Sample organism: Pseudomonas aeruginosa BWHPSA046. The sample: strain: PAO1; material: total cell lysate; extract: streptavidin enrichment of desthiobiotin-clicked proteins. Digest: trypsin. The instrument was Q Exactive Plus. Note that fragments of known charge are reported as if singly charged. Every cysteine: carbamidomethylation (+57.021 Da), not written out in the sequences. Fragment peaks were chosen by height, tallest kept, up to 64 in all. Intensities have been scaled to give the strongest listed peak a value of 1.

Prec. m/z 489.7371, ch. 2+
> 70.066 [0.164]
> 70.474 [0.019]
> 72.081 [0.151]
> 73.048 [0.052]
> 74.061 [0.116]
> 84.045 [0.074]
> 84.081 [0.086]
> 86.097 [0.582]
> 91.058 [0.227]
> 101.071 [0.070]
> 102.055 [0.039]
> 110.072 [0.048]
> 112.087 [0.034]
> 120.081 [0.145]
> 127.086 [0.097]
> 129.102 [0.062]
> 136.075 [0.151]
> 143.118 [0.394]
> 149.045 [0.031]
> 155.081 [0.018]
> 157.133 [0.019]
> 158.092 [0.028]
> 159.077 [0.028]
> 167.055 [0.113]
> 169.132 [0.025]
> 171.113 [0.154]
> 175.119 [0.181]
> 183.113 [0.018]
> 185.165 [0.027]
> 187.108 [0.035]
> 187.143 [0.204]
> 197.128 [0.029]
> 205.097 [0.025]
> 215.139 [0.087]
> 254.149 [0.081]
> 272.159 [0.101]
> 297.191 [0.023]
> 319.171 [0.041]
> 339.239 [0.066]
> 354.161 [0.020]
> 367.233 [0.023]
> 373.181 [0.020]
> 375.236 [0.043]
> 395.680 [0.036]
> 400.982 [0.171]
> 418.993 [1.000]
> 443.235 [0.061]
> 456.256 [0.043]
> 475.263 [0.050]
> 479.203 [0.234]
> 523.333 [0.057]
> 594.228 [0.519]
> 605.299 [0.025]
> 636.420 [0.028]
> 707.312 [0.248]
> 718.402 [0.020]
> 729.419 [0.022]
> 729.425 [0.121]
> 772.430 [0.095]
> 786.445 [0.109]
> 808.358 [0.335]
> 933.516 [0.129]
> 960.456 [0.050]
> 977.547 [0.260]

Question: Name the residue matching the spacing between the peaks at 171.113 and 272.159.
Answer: It works out to 101.046, which fits threonine (T) (residue mass 101.048).

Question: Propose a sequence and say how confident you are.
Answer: GLTLDCGSR
Estimated probability: 99%
Runners-up: none

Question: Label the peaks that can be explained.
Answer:
| m/z | ion |
|---|---|
| 175.119 | y1 |
| 319.171 | y3 |
| 479.203 | y4 |
| 594.228 | y5 |
| 707.312 | y6 |
| 354.161 | y6(2+) |
| 808.358 | y7 |
| 171.113 | b2 |
| 272.159 | b3 |
| 158.092 | y1-17 |
| 395.680 | y7-18(2+) |
| 254.149 | b3-18 |
| 367.233 | b4-18 |
| 143.118 | a2 |
| 74.061 | T immonium |
| 86.097 | L/I immonium |
| 112.087 | R-17 immonium |

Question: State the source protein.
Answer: L-cysteine desulfhydrase Cds1 (sbnA, A0A072ZM75), residues 232 to 240 (not unique: other genes encoding it, 2).

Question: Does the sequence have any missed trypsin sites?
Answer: Missed cleavages: none.

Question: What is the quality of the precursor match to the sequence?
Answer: The expected m/z is 489.7373, making the error -0.4 ppm.